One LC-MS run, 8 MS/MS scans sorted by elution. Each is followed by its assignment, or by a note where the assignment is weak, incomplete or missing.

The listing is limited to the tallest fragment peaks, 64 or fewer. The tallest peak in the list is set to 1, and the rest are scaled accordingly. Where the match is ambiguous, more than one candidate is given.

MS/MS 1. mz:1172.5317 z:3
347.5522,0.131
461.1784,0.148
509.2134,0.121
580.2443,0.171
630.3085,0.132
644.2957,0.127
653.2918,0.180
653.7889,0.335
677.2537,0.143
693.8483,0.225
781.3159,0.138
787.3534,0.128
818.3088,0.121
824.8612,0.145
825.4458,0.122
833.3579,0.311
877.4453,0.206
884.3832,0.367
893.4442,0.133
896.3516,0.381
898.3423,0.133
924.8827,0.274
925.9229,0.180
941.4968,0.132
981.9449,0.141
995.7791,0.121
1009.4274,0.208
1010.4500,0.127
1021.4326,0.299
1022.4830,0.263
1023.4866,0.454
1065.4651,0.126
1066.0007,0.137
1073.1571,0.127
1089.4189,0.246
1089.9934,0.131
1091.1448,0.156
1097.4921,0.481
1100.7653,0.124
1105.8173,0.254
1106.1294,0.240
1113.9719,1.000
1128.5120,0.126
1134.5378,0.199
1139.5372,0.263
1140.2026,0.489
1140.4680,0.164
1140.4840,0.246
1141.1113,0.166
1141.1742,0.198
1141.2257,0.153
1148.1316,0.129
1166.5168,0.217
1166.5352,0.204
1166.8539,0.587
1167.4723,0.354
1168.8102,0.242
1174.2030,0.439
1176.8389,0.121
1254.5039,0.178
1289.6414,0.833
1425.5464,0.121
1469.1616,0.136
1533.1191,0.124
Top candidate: VTPTEEHVEGPLPSPVT(ph)NGTSPAQLN(deam)GGSAC(cam)SSR isolated at M+1
Certainty: fair
Peaks accounted for:
509.2134: y4
580.2443: y5
781.3159: y8
896.3516: y9
1009.4274: y10
653.2918: y13^2+
1021.4326: y20^2+
893.4442: b8
1022.4830: b9
1289.6414: b12
693.8483: b13^2+
925.9229: b17^2+
644.2957: y13-H2O^2+
1139.5372: precursor-H3PO4^3+
1166.5168: precursor-NH3^3+
653.7889: y13^2+ M+1
1023.4866: b9 M+1
1166.8539: precursor-NH3^3+ M+1

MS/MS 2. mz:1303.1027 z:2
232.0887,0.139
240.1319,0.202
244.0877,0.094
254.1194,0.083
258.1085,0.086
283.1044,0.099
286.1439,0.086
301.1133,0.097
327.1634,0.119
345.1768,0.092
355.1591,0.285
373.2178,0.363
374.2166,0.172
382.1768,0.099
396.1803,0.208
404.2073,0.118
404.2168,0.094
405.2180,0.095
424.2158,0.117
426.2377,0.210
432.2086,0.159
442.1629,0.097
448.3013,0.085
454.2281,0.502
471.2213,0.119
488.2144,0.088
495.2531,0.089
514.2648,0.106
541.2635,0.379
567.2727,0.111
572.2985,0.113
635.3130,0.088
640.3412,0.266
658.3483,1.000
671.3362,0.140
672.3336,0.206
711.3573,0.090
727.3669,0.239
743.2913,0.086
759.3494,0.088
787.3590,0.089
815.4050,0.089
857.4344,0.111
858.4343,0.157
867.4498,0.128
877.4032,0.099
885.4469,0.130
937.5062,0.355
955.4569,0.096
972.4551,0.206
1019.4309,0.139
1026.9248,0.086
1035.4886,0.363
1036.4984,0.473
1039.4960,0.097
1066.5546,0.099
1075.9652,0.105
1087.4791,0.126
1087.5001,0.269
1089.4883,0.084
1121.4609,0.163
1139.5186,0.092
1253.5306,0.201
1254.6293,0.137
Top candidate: SSSGLPAADVSPATAEEPLS(ph)PSTPTR
Certainty: good
Calculated monoisotopic mass: 2604.1956 Da
Explained intensity: 47%
Bond coverage: 6 of 25
Order taken from the database: S1-L5, P6-A8, D9-S11, P12-E17, P18-S20, P21-T23, P24-R26
Peaks accounted for:
373.2178: y3
658.3483: y6
1035.4886: y9
1087.5001: y21^2+
432.2086: b5
671.3362: b8
972.4551: b11
640.3412: y6-H2O
727.3669: y7-H3PO4
937.5062: y9-H3PO4
1066.5546: y10-H3PO4
301.1133: b4-H2O
240.1319: internal-PAA
258.1085: internal-AAD
345.1768: internal-SSGL
355.1591: internal-PAAD
454.2281: internal-PAADV
541.2635: internal-PAADVS

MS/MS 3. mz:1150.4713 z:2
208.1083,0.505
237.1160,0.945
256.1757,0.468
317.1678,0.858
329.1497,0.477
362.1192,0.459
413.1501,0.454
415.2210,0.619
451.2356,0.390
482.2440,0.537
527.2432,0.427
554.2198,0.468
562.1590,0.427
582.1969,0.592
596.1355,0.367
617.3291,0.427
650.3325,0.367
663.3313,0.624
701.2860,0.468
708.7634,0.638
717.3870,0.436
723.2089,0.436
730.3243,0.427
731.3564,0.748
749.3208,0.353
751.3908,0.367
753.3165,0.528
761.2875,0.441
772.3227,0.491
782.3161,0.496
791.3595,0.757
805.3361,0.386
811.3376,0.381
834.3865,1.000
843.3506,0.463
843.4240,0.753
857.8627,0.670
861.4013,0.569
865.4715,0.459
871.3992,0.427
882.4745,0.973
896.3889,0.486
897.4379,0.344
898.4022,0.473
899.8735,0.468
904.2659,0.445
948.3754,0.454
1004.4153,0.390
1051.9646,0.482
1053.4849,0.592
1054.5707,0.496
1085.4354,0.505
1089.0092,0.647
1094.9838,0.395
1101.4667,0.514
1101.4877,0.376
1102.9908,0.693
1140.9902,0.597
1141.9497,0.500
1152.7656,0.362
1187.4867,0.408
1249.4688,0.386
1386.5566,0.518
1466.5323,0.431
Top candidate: PPS(ph)DMDSEAEDLVGNSDSLNK
Certainty: tentative
Not ruled out: PPSDMDS(ph)EAEDLVGNSDSLNK - speculative
Peaks accounted for under the best match:
663.3313: y6
834.3865: y8
723.2089: b6
1466.5323: b13
1004.4153: y19-H3PO4^2+
1101.4877: precursor-H3PO4^2+
1141.9497: precursor-NH3^2+

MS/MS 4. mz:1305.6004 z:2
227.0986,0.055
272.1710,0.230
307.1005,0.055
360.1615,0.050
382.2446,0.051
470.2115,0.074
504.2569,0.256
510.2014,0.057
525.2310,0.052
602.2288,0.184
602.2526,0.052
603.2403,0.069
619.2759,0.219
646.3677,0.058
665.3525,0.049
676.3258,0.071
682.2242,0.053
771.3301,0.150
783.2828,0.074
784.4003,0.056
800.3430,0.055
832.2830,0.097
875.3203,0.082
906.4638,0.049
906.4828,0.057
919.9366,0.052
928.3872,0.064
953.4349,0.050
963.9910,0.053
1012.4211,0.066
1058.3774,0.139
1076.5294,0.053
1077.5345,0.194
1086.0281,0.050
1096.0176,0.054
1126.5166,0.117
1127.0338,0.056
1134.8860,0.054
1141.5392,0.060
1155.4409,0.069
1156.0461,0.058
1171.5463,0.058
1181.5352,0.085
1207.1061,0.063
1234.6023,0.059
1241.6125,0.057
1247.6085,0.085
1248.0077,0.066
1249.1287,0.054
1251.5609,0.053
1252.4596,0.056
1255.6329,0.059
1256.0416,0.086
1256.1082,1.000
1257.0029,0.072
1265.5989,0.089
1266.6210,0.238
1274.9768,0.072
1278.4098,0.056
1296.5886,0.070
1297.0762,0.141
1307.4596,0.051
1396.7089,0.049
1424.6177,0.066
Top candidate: MVEPENAVTITPLRPEDDYS(ph)PR isolated at M+1
Certainty: good
Calculated monoisotopic mass: 2608.1880 Da
Explained intensity: 47%
Bond coverage: 8 of 21
Order taken from the database: M1-E3, P4-A7, V8-T11, P12-R14, P15-E16, P21-R22
Peaks accounted for:
272.1710: y2
602.2288: y4
832.2830: y6
1058.3774: y8
1424.6177: y11
919.9366: y15^2+
360.1615: b3
771.3301: b7
1086.0281: b19^2+
504.2569: y4-H3PO4
619.2759: y5-H3PO4
906.4638: y16-H3PO4^2+
1076.5294: y19-H3PO4^2+
1181.5352: y20-NH3^2+
953.4349: b9-H2O
1265.5989: b12-NH3
1256.1082: precursor-H3PO4^2+
1296.5886: precursor-NH3^2+

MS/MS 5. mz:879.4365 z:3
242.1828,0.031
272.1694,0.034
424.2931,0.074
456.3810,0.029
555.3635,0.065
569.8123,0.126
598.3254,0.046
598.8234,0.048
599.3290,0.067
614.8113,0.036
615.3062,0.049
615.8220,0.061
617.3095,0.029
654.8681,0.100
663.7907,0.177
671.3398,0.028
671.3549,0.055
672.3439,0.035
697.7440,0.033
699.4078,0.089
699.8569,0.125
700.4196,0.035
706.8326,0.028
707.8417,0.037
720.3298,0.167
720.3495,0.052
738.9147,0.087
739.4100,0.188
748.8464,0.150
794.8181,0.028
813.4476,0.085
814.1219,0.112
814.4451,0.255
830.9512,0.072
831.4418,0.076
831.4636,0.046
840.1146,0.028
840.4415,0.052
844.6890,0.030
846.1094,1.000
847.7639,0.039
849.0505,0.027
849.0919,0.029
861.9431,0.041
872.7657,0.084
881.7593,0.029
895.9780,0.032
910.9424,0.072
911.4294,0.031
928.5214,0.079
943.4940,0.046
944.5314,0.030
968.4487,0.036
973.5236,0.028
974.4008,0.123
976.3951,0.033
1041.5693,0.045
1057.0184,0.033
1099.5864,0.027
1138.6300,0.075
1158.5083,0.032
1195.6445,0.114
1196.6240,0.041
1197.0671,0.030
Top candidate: unknown

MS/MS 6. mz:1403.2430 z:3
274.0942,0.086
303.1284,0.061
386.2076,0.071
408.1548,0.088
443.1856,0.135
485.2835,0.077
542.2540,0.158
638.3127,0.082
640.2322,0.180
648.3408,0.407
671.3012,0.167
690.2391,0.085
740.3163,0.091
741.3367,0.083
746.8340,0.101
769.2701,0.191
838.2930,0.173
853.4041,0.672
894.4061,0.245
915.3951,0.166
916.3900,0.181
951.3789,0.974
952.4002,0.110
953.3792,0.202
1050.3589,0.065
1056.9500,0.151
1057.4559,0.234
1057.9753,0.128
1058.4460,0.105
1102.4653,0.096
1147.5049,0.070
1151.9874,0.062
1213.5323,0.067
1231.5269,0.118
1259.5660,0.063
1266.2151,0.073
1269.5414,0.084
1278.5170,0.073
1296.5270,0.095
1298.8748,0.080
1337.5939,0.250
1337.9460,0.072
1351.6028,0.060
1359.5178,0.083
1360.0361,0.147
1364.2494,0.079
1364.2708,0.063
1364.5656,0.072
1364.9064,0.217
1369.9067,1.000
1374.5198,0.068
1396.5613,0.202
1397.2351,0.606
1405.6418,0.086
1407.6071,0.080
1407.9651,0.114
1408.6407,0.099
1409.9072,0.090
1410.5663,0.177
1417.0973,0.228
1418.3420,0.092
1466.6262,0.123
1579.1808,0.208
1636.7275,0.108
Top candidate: SQSAS(ph)VES(ph)IPEVLEEC(cam)TSPADHSDSASVHDMDYVNPR isolated at M+2
Certainty: tentative
Not ruled out: S(ph)QSASVES(ph)IPEVLEEC(cam)TSPADHSDSASVHDMDYVNPR isolated at M+2 - tentative
Peaks accounted for under the best match:
386.2076: y3
485.2835: y4
648.3408: y5
894.4061: y7
915.3951: y16^2+
1056.9500: y19^2+
1360.0361: y24^2+
1579.1808: y28^2+
303.1284: b3
640.2322: b6
769.2701: b7
1374.5198: b12
1407.6071: y25-H2O^2+
443.1856: b5-H3PO4
542.2540: b6-H3PO4
671.3012: b7-H3PO4
838.2930: b8-H3PO4
951.3789: b9-H3PO4
1369.9067: precursor-H3PO4^3+
1396.5613: precursor-H2O^3+
1057.4559: y19^2+ M+1

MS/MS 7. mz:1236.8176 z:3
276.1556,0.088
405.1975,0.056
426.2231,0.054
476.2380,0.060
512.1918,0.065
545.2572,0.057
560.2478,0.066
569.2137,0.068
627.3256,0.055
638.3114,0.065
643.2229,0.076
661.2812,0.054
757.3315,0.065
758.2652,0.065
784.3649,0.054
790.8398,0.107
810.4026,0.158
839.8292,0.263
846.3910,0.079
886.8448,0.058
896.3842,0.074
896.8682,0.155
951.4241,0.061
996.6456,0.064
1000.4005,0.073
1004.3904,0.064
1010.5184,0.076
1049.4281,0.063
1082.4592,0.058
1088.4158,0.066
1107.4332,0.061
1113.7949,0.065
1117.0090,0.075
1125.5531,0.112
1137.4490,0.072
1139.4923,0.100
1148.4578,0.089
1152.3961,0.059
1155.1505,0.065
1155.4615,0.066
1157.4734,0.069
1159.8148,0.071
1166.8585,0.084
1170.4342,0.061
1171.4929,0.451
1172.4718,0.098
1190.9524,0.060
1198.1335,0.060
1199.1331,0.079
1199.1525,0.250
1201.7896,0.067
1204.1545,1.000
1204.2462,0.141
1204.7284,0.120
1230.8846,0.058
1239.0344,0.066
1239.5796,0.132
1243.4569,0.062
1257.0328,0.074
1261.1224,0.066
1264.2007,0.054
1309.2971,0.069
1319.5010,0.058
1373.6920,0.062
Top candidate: SLEETLHTVDLS(ph)S(ph)DDDLPHDEEALEDS(ph)AEEK
Certainty: good
Calculated monoisotopic mass: 3707.4213 Da
Explained intensity: 39%
Bond coverage: 14 of 30
Order taken from the database: S1-T5, L6-H7, T8-V9, L11-S12, S13-D16, P18-E22, L24-E25, E30-K31
Peaks accounted for:
276.1556: y2
405.1975: y3
476.2380: y4
643.2229: y5
758.2652: y6
1000.4005: y8
839.8292: y14^2+
896.3842: y15^2+
1152.3961: y19^2+
560.2478: b5
810.4026: b7
1010.5184: b9
1125.5531: b10
1319.5010: b22^2+
545.2572: y5-H3PO4
790.8398: y14-H3PO4^2+
1243.4569: y21-H3PO4^2+
1204.1545: precursor-H3PO4^3+

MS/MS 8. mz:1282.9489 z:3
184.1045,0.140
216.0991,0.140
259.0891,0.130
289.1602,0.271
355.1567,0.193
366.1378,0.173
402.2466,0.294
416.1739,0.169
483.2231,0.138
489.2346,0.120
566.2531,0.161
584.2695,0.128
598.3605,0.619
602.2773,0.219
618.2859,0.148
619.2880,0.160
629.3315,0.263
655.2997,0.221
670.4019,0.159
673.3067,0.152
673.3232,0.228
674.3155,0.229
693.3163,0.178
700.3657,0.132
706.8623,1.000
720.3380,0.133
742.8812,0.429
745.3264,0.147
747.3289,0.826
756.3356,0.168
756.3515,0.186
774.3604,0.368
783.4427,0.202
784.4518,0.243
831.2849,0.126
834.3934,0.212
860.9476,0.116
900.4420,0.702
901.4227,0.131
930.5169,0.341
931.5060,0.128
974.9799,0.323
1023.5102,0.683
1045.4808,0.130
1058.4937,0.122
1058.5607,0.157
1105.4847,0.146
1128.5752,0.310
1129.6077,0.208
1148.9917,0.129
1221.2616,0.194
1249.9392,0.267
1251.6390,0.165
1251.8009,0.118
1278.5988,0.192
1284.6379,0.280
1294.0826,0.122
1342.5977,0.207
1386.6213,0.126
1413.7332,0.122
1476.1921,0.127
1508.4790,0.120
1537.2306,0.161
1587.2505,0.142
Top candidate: EGGTASVATGPDSPS(ph)PVPLPPGKPALPGADGTPFGC(cam)PPGR isolated at M+1
Certainty: speculative
Not ruled out: EGGTASVATGPDS(ph)PSPVPLPPGKPALPGADGTPFGC(cam)PPGR isolated at M+1 - speculative
Peaks accounted for under the best match:
1045.4808: y10
693.3163: y14^2+
974.9799: y20^2+
1023.5102: y21^2+
1128.5752: y23^2+
1587.2505: y32^2+
416.1739: b5
602.2773: b7
673.3232: b8
774.3604: b9
584.2695: b7-H2O
655.2997: b8-H2O
756.3515: b9-H2O
216.0991: a3
1249.9392: precursor-H3PO4^3+

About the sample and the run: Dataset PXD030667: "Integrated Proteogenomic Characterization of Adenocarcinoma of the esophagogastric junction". The sample analysed here came from Homo sapiens. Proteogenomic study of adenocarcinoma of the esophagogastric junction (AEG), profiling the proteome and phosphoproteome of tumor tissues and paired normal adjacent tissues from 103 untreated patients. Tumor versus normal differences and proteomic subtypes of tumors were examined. Protein digestion was performed with trypsin. The instrument was autoflex.